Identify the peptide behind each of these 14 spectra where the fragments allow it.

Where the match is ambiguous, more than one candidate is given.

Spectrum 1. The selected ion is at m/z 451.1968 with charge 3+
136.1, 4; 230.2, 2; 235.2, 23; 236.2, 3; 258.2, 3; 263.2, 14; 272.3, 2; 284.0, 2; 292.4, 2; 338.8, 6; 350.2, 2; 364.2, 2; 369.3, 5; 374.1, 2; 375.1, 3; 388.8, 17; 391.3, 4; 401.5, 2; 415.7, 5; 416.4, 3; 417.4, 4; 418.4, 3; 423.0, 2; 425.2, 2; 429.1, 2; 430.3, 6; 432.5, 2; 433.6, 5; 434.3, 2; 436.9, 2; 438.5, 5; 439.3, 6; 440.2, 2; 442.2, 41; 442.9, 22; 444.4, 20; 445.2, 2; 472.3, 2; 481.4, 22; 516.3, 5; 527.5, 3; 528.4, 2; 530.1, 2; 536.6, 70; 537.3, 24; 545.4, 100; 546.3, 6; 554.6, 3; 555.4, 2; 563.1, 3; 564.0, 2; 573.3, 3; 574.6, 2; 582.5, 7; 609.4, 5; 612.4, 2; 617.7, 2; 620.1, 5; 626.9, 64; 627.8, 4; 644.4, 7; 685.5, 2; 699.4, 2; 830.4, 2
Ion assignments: [(699.4, "y6"), (830.4, "y7 +M"), (415.7, "y7^2"), (481.4, "y8^2 +M"), (545.4, "y9^2 +Q"), (626.9, "y10^2 +Y"), (263.2, "b2 +VY"), (391.3, "b3 +Q"), (235.2, "a2"), (136.1, "imm. Y")]
Candidate: VYQMMDENHGK, 0.99
Mods: none
Share of listed intensity explained: 41%

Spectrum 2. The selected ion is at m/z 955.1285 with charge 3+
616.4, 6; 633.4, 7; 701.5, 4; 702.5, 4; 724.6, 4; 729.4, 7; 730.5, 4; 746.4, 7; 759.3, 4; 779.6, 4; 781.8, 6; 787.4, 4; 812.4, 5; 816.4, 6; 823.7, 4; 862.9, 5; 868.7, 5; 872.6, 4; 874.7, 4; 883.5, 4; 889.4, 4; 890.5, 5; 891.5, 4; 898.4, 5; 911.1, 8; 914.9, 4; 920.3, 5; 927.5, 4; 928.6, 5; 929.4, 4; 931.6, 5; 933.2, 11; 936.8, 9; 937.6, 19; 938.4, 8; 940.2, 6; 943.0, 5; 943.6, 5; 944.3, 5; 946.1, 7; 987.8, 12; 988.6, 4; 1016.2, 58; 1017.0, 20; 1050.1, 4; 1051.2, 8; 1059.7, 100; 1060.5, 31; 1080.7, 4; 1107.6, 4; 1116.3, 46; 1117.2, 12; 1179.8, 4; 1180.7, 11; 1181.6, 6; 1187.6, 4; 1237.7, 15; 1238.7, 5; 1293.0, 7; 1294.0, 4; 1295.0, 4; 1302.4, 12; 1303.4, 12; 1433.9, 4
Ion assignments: [(812.4, "y8"), (874.7, "y17^2"), (987.8, "y19^2 +PE"), (1016.2, "y20^2 +G"), (1059.7, "y21^2 +S"), (1116.3, "y22^2 +I"), (1180.7, "y23^2 +E"), (1302.4, "y25^2 +EN"), (633.4, "b5"), (746.4, "b6 +I"), (890.5, "b8 +SG"), (729.4, "b6-NH3"), (816.4, "b7-NH3"), (1237.7, "y24^2 or b23^2"), (730.5, "b6-NH3 13C")]
Candidate: IFENEISGPESIVVDGDHIYTGTADGK, 0.90
Mods: none
Share of listed intensity explained: 49%

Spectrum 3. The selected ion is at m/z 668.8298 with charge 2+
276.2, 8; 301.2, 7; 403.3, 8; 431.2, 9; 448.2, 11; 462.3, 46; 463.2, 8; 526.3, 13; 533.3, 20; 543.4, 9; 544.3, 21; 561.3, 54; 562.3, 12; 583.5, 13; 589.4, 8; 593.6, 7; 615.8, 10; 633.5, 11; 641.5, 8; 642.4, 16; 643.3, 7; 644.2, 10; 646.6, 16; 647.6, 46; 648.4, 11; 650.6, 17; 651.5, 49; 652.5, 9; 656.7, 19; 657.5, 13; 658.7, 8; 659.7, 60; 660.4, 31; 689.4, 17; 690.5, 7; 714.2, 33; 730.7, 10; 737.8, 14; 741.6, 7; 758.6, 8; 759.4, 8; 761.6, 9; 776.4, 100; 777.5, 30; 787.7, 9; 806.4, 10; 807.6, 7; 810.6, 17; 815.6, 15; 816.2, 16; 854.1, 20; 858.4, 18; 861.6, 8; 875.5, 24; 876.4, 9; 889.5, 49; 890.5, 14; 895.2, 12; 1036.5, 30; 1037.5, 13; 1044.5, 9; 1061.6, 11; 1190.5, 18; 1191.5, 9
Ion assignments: [(276.2, "y2 +EK"), (462.3, "y3 +W"), (689.4, "y5 +QV"), (776.4, "y6 +S"), (889.5, "y7 +L"), (1036.5, "y8 +F"), (583.5, "y9^2 +E"), (301.2, "b3 +GNE"), (448.2, "b4 +F"), (875.5, "b8"), (1061.6, "b9 +W"), (1190.5, "b10 +E"), (431.2, "b4-NH3"), (858.4, "b8-NH3"), (1044.5, "b9-NH3"), (533.3, "a5"), (544.3, "b5-NH3 or y4-NH3"), (561.3, "y4 or b5"), (759.4, "b7-NH3 or y6-NH3"), (659.7, "precursor-H2O^2"), (463.2, "y3 13C"), (690.5, "y5 13C"), (777.5, "y6 13C"), (876.4, "b8 13C"), (890.5, "y7 13C"), (1037.5, "y8 13C"), (1191.5, "b10 13C")]
Candidate: GNEFLSQVWEK, 0.99
Mods: none
Share of listed intensity explained: 54%
Source protein: Peroxisomal membrane protein PEX16 (A0A8W8NBN0)
Residues: 7-17

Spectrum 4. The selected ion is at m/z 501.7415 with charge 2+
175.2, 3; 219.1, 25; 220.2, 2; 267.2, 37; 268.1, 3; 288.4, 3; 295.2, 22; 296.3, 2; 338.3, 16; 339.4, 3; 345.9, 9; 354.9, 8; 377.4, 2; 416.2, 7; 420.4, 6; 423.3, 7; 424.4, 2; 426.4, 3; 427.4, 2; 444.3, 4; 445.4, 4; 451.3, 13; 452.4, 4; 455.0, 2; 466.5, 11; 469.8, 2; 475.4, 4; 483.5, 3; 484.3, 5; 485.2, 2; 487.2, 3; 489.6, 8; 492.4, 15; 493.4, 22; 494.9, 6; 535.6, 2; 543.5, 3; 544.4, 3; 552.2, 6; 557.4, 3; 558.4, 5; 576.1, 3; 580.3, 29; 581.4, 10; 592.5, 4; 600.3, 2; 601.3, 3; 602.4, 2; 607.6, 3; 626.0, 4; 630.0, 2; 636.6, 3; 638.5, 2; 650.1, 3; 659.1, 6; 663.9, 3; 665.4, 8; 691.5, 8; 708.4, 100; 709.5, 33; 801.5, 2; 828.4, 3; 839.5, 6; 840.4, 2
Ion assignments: [(175.2, "y1 +R"), (338.3, "y2 +Y"), (451.3, "y3 +I"), (580.3, "y4 +E"), (708.4, "y5 +Q"), (354.9, "y5^2"), (839.5, "y6 +M"), (295.2, "b2 +YM"), (423.3, "b3 +Q"), (552.2, "b4 +E"), (665.4, "b5 +I"), (828.4, "b6 +Y"), (345.9, "y5-H2O^2"), (267.2, "a2"), (424.4, "b3 13C"), (452.4, "y3 13C"), (581.4, "y4 13C"), (709.5, "y5 13C"), (840.4, "y6 13C")]
Candidate: YMQEIYR, 0.99
Mods: none
Share of listed intensity explained: 60%

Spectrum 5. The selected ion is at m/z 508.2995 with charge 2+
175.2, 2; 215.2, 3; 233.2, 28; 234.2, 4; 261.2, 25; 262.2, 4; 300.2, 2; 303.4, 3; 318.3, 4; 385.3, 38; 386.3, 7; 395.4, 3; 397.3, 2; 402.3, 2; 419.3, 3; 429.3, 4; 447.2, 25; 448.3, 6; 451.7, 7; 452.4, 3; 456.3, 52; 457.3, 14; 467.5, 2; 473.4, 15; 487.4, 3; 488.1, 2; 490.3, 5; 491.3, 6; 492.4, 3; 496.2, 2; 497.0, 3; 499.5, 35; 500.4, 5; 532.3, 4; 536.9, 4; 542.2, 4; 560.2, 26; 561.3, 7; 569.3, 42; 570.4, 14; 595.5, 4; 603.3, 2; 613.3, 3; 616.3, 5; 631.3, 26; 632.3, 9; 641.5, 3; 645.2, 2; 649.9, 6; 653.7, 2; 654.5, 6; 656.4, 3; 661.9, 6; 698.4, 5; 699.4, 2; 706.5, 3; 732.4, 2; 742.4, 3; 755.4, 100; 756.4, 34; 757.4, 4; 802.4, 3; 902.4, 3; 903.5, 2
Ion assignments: [(175.2, "y1 +R"), (385.3, "y3 +PL"), (456.3, "y4 +A"), (569.3, "y5 +L"), (698.4, "y6 +E"), (755.4, "y7 +G"), (902.4, "y8 +F"), (261.2, "b2 +LF"), (318.3, "b3 +G"), (447.2, "b4 +E"), (560.2, "b5 +L"), (631.3, "b6 +A"), (300.2, "b3-H2O"), (429.3, "b4-H2O"), (542.2, "b5-H2O"), (613.3, "b6-H2O"), (233.2, "a2"), (532.3, "a5"), (603.3, "a6"), (499.5, "precursor-H2O^2"), (386.3, "y3 13C"), (448.3, "b4 13C"), (457.3, "y4 13C"), (561.3, "b5 13C"), (570.4, "y5 13C"), (632.3, "b6 13C"), (699.4, "y6 13C"), (756.4, "y7 13C"), (903.5, "y8 13C")]
Candidate: LFGELAPLR, 0.99
Mods: none
Share of listed intensity explained: 80%

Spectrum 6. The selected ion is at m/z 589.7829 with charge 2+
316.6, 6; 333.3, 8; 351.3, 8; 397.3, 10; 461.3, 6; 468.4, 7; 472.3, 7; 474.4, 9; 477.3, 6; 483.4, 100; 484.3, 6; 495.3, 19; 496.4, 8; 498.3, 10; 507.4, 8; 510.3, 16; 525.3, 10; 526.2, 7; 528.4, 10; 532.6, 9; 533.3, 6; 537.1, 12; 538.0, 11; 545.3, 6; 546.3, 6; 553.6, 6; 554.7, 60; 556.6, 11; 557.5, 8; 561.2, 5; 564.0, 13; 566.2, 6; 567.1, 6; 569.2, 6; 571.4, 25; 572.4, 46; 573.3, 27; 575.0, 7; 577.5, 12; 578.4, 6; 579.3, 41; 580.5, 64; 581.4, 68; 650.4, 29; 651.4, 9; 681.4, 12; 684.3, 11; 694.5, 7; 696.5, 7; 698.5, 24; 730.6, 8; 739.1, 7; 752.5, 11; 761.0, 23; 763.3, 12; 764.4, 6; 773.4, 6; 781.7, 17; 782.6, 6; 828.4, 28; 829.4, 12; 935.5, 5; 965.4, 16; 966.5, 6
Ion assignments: [(495.3, "y4"), (681.4, "y6 +AD"), (828.4, "y7 +F"), (965.4, "y8 +H"), (483.4, "y8^2"), (351.3, "b3 +NVH"), (498.3, "b4 +F"), (569.2, "b5 +A"), (684.3, "b6 +D"), (477.3, "y4-H2O"), (333.3, "b3-H2O"), (580.5, "precursor-H2O^2"), (496.4, "y4 13C"), (829.4, "y7 13C"), (966.5, "y8 13C")]
Candidate: NVHFADSFNK, 0.99
Mods: none
Share of listed intensity explained: 32%

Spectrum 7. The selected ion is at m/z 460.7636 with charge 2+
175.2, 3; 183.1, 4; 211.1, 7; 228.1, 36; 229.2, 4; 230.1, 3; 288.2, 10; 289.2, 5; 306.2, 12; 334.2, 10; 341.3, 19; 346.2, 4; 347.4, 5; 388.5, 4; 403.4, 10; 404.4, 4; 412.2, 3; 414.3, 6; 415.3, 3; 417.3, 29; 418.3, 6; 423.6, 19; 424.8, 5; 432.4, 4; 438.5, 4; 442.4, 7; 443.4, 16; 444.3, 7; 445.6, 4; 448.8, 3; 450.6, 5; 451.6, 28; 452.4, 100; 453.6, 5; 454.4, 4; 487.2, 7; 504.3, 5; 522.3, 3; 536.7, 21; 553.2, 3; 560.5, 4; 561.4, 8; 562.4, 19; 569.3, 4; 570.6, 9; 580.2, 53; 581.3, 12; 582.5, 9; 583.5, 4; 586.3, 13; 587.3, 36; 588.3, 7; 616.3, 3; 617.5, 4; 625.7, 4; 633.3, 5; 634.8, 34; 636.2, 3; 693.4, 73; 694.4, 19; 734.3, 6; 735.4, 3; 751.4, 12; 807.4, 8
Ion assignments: [(175.2, "y1 +R"), (288.2, "y2 +L"), (417.3, "y3 +E"), (580.2, "y4 +Y"), (693.4, "y5 +L"), (807.4, "y6 +N"), (228.1, "b2 +LN"), (341.3, "b3 +L"), (504.3, "b4 +Y"), (633.3, "b5 +E"), (562.4, "y4-H2O"), (211.1, "b2-NH3"), (487.2, "b4-NH3"), (616.3, "b5-NH3"), (451.6, "precursor-H2O^2"), (418.3, "y3 13C"), (581.3, "y4 13C"), (694.4, "y5 13C")]
Candidate: LNLYELR, 0.99
Mods: none
Share of listed intensity explained: 43%

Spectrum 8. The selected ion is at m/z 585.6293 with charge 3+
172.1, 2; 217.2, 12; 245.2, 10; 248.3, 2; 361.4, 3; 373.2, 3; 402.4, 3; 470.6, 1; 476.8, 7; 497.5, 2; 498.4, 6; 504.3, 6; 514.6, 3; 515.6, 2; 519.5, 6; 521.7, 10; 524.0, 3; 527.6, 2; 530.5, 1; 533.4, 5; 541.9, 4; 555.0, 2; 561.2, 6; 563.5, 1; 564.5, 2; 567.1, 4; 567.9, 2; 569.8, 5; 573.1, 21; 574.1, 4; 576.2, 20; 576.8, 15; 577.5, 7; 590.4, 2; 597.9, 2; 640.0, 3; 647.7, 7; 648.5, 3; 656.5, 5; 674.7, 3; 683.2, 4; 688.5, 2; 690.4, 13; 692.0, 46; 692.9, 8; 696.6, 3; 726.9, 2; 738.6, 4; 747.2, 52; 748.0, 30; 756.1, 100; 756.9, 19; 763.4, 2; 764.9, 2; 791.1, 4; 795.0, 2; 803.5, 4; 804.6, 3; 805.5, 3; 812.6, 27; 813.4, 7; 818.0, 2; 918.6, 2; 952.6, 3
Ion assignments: [(361.4, "y3 +LTK"), (561.2, "y5 +AE"), (690.4, "y6 +E"), (402.4, "y7^2 +L"), (524.0, "y9^2 +QD"), (656.5, "y11^2 +QH"), (692.0, "y12^2 +A"), (756.1, "y13^2 +Q"), (812.6, "y14^2 +L"), (245.2, "b2 +ML"), (373.2, "b3 +Q"), (952.6, "b8"), (476.8, "b8^2"), (533.4, "b9^2 +L"), (217.2, "a2")]
Candidate: MLQAQHQDLEAELTK, 0.99
Mods: none
Share of listed intensity explained: 45%

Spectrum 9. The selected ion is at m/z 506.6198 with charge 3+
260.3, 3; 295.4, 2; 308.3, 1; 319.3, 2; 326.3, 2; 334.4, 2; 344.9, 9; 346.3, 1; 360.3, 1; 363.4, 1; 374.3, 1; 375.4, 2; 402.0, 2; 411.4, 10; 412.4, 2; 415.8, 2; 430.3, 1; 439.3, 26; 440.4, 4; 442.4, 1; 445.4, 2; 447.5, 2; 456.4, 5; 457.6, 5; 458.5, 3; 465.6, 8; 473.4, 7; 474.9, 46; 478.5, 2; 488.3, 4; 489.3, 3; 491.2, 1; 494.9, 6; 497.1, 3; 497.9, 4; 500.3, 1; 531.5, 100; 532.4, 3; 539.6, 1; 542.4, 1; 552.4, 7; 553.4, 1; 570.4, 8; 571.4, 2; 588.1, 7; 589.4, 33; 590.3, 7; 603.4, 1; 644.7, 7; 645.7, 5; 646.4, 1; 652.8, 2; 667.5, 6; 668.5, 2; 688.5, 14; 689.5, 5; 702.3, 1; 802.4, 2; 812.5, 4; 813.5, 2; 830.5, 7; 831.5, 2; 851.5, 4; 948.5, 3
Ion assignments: [(260.3, "y2 +LK"), (589.4, "y5 +DVD"), (688.5, "y6 +V"), (344.9, "y6^2"), (851.5, "y7 +Y"), (948.5, "y8 +P"), (474.9, "y8^2"), (531.5, "y9^2 +L"), (588.1, "y10^2 +I"), (644.7, "y11^2 +L"), (570.4, "b5"), (667.5, "b6 +P"), (334.4, "b6^2"), (830.5, "b7 +Y"), (415.8, "b7^2"), (439.3, "b4-H2O"), (552.4, "b5-H2O"), (812.5, "b7-H2O"), (440.4, "b4-H2O 13C"), (553.4, "b5-H2O 13C"), (571.4, "b5 13C"), (590.3, "y5 13C"), (668.5, "b6 13C"), (689.5, "y6 13C"), (813.5, "b7-H2O 13C"), (831.5, "b7 13C")]
Candidate: ETLILPYVDVDLK, 0.99
Mods: none
Share of listed intensity explained: 75%

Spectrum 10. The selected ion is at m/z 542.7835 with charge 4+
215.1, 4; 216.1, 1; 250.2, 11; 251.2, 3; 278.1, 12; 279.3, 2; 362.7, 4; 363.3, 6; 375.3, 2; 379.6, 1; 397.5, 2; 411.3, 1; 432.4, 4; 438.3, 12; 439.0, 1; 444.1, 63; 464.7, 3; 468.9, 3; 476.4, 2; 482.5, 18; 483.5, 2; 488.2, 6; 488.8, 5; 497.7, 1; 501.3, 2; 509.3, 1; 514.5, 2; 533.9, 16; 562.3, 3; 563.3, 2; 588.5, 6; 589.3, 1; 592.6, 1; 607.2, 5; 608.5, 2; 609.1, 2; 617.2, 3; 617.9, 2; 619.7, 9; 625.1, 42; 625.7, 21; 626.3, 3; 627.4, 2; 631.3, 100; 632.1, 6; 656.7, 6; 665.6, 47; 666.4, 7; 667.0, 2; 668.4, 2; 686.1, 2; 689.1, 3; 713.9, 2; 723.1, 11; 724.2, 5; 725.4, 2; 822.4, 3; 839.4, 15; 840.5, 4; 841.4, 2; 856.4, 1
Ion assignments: [(665.6, "y12^2"), (723.1, "y13^2 +D"), (482.5, "y13^3"), (631.3, "y17^3"), (278.1, "b2 +NY"), (839.4, "b7"), (822.4, "b7-NH3"), (250.2, "a2"), (438.3, "y12-H2O^3 or y12-NH3^3"), (444.1, "y12^3 or b4-H2O"), (625.1, "b5 or y5"), (840.5, "b7 13C")]
Candidate: NYPSYVDPGTVPRPEIVHK, 0.90
Mods: none
Share of listed intensity explained: 66%

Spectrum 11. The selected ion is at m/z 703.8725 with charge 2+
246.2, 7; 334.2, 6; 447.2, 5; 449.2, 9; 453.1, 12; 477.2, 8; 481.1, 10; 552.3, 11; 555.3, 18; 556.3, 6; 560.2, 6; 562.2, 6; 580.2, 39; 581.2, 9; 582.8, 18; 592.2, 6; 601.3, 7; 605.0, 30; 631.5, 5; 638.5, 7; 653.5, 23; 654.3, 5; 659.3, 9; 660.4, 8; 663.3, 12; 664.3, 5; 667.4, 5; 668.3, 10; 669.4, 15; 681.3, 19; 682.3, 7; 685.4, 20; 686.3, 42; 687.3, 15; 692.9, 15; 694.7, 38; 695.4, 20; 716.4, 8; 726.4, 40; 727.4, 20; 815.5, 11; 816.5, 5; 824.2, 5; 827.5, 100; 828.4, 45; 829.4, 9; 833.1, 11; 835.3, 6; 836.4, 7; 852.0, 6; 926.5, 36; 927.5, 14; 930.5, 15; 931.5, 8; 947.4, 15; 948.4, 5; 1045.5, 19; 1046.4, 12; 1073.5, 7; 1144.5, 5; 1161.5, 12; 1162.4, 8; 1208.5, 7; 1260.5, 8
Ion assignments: [(246.2, "y2 +VK"), (555.3, "y5 +PLV"), (669.4, "y6 +N"), (726.4, "y7 +G"), (827.5, "y8 +T"), (926.5, "y9 +V"), (1073.5, "y10 +F"), (638.5, "y12^2 +SD"), (334.2, "b3 +MSD"), (481.1, "b4 +F"), (580.2, "b5 +V"), (681.3, "b6 +T"), (1161.5, "b11"), (1260.5, "b12 +V"), (562.2, "b5-H2O"), (663.3, "b6-H2O"), (835.3, "b8-NH3"), (1045.5, "b10-NH3"), (1144.5, "b11-NH3"), (453.1, "a4"), (552.3, "a5"), (694.7, "precursor-H2O^2"), (556.3, "y5 13C"), (581.2, "b5 13C"), (664.3, "b6-H2O 13C"), (682.3, "b6 13C"), (727.4, "y7 13C"), (828.4, "y8 13C"), (927.5, "y9 13C"), (1046.4, "b10-NH3 13C"), (1162.4, "b11 13C")]
Candidate: MSDFVTGNPLVVK, 0.99
Mods: none
Share of listed intensity explained: 60%

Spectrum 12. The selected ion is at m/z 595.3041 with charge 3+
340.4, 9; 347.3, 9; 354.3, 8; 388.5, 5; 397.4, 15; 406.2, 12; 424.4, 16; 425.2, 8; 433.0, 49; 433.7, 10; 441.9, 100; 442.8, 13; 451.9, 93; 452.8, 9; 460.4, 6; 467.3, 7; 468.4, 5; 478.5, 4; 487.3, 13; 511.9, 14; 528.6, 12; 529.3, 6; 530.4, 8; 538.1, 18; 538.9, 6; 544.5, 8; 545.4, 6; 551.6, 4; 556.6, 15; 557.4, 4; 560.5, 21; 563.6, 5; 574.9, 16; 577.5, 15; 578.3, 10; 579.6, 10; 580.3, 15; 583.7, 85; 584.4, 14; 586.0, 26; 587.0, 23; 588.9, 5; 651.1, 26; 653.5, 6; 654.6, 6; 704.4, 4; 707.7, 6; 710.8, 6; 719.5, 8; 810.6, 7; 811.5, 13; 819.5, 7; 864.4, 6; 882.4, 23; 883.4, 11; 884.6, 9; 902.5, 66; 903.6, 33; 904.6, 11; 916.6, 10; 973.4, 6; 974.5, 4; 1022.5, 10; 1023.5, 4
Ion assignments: [(347.3, "y3 +AEK"), (460.4, "y4 +I"), (704.4, "y6 +IM"), (902.5, "y8 +PT"), (451.9, "y8^2"), (973.4, "y9 +A"), (487.3, "y9^2"), (544.5, "y10^2 +N"), (811.5, "b8"), (406.2, "b8^2"), (882.4, "b9 +A"), (441.9, "b9^2"), (719.5, "b14^2"), (819.5, "b16^2 +AE"), (586.0, "y11-H2O^2"), (864.4, "b9-H2O"), (433.0, "b9-H2O^2"), (397.4, "b8-H2O^2 or a4"), (883.4, "b9 13C"), (903.6, "y8 13C"), (974.5, "y9 13C")]
Candidate: HVTSGNTNAPTIMIAEK, 0.99
Mods: none
Share of listed intensity explained: 50%

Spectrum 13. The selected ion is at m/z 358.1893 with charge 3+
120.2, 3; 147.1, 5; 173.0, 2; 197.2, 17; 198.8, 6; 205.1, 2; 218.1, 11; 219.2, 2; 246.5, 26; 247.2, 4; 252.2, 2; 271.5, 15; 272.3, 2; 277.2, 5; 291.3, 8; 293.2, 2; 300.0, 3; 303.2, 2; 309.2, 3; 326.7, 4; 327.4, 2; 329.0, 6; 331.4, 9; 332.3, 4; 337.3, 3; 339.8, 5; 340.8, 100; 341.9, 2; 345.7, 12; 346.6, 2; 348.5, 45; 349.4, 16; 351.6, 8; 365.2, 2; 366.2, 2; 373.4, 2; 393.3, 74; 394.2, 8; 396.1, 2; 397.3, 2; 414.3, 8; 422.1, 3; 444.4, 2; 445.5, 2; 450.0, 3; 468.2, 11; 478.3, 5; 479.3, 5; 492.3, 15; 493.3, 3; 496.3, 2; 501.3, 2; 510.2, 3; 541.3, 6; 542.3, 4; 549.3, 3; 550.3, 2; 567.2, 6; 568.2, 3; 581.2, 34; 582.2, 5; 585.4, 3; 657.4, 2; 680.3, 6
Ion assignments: [(393.3, "y3 +FAR"), (197.2, "y3^2"), (492.3, "y4 +V"), (246.5, "y4^2"), (252.2, "b2 +NH"), (468.2, "b4 +SE"), (581.2, "b5 +I"), (291.3, "b5^2"), (680.3, "b6 +V"), (340.8, "b6^2"), (414.3, "b7^2 +F"), (120.2, "imm. F"), (394.2, "y3 13C"), (493.3, "y4 13C"), (582.2, "b5 13C")]
Candidate: NHSEIVFAR, 0.99
Mods: none
Share of listed intensity explained: 56%
Source protein: Sodium/potassium-transporting ATPase subunit alpha (CGI_10005591, K1R0L4)
Residues: 711-719

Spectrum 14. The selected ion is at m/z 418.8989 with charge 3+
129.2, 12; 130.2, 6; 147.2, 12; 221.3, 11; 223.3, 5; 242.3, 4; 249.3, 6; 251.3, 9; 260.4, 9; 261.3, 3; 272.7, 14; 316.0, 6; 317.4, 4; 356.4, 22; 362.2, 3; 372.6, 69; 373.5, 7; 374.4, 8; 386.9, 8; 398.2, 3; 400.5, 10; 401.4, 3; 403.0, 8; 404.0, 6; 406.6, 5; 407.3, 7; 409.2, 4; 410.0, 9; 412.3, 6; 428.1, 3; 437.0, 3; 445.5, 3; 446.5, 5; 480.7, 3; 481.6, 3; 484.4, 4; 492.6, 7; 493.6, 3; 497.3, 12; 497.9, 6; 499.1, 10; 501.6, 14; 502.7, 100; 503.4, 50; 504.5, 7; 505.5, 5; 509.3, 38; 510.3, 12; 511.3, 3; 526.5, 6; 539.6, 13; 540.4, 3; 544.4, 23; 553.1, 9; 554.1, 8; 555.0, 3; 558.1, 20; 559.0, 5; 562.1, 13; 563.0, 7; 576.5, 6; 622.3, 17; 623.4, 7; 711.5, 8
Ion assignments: [(147.2, "y1 +K"), (544.4, "y5"), (272.7, "y5^2"), (386.9, "y7^2 +LD"), (499.1, "y9^2 +PQ"), (711.5, "b6"), (356.4, "b6^2"), (497.9, "b9^2 +PVS")]
Candidate: TRPQLDPVSNK, 0.80

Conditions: The biological source of the sample is Magallana gigas. Sample conditions: material: gill mitochondria; extract: phosphoprotein-enriched mitochondrial proteins. Protease used: trypsin. Low-resolution MS/MS; allow 0.5 m/z on fragment masses.